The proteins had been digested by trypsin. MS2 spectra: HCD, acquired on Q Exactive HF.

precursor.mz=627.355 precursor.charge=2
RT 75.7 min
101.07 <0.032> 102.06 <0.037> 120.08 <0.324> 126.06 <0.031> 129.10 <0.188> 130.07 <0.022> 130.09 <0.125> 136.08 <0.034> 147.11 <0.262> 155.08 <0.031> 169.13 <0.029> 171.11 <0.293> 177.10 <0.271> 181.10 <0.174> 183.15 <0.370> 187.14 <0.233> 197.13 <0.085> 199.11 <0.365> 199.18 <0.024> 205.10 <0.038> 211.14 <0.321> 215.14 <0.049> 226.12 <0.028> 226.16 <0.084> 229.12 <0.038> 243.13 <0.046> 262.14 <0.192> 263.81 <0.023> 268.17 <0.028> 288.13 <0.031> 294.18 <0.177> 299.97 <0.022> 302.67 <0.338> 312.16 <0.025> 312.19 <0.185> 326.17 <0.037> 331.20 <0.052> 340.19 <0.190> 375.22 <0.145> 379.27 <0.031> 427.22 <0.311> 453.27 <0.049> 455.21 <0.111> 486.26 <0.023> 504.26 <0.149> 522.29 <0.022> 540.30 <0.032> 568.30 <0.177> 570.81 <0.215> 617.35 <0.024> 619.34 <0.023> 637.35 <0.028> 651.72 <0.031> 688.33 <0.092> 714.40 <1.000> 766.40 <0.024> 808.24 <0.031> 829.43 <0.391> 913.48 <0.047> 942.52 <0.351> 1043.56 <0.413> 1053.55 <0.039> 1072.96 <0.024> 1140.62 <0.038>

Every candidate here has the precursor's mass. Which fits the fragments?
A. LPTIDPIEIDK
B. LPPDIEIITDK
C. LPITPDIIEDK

The answer is A.

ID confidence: almost certain, 99%
Fragment annotation: 102.06: immonium E; 129.10: y1-H2O; 130.09: y1-NH3; 147.11: y1; 171.11: int(PT-CO); 181.10: int(PT-H2O); 183.15: a2; 187.14: int(TI-CO); 197.13: int(TI-H2O); 199.11: int(PT); 211.14: b2; 215.14: int(TI); 229.12: int(ID); 243.13: int(IE); 262.14: y2; 294.18: b3-H2O; 312.19: b3; 326.17: int(IDP); 340.19: int(PIE); 375.22: y3; 427.22: int(PTID); 453.27: int(PIEI); 455.21: int(DPIE); 486.26: y4-H2O; 504.26: y4; 522.29: y9^2; 540.30: b5; 568.30: int(PIEID); 570.81: y10^2; 617.35: y5; 619.34: b6-H2O; 637.35: b6; 714.40: y6; 829.43: y7; 942.52: y8; 1043.56: y9; 1140.62: y10